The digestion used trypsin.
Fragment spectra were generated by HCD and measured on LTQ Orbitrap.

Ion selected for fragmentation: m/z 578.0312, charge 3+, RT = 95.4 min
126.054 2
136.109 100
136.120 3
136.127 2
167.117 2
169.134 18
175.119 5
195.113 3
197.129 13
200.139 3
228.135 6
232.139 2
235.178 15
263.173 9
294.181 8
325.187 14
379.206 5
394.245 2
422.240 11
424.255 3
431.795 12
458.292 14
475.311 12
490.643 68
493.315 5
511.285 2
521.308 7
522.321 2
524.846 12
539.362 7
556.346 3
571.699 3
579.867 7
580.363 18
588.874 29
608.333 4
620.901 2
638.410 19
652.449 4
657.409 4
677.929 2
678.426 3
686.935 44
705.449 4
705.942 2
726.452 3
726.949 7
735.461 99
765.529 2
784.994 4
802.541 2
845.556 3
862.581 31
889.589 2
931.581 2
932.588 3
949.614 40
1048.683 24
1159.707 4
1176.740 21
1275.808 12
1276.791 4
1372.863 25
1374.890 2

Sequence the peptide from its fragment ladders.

With a charge of 3+, the precursor at m/z 578.0312 amounts to 1731.072 Da as a neutral molecule.

y ions, from the C-terminus, starting at water plus a proton (19.018):
y1 175.119: +156.101 = R
y2 232.139: +57.020 = G
y3 379.206: +147.067 = F
y4 539.362: +160.156 = K(+32.06)
y5 652.449: +113.087 = L/I
y6 765.529: +113.080 = L/I
y7 862.581: +97.052 = P
y8 949.614: +87.033 = S
y9 1048.683: +99.069 = V
y10 1176.740: +128.057 = Q
y11 1275.808: +99.068 = V
y12 1372.863: +97.055 = P
Last y ion to MH+: 359.22 = a gap that this step does not resolve

Reading from the N-terminal end, the b series starts at a proton (1.007):
b(n) 263.173: +262.166 = a gap that this step does not resolve
b(n) 556.346: +293.173 = a gap that could be H + R

b 263.173 plus y 1372.863 differs from the neutral mass plus two protons by 97.05 = P

From these steps alone: [262.166]PPVQVSPLLK(me2+4)FGR. Read L as L or I.

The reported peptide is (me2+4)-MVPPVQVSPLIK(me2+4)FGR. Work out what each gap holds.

262.166: (me2+4)-MV, 262.165 by calculation
The whole peptide comes to 1731.072 Da, against 1731.072 measured.

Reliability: highly likely
Fragment matches:
136.109	a1
167.117	internal PP-CO
169.134	internal VP-CO
175.119	y1
195.113	internal PP
197.129	internal VP
200.139	internal VQ-CO
228.135	internal VQ
232.139	y2
235.178	a2
263.173	b2
294.181	internal VPP
325.187	internal PVQ
379.206	y3
422.240	internal PPVQ
424.255	internal PVQV
431.795	y7++
458.292	y12+++
475.311	y8++
490.643	y13+++
511.285	internal PVQVS
521.308	internal PPVQV
524.846	y9++
539.362	y4
556.346	b5
579.867	y10-H2O++
580.363	y10-NH3++
588.874	y10++
638.410	y11++
652.449	y5
677.929	y12-H2O++
678.426	y12-NH3++
686.935	y12++
726.452	y13-H2O++
726.949	y13-NH3++
735.461	y13++
765.529	y6
784.994	y14++
845.556	y7-NH3
862.581	y7
932.588	y8-NH3
949.614	y8
1048.683	y9
1159.707	y10-NH3
1176.740	y10
1275.808	y11
1372.863	y12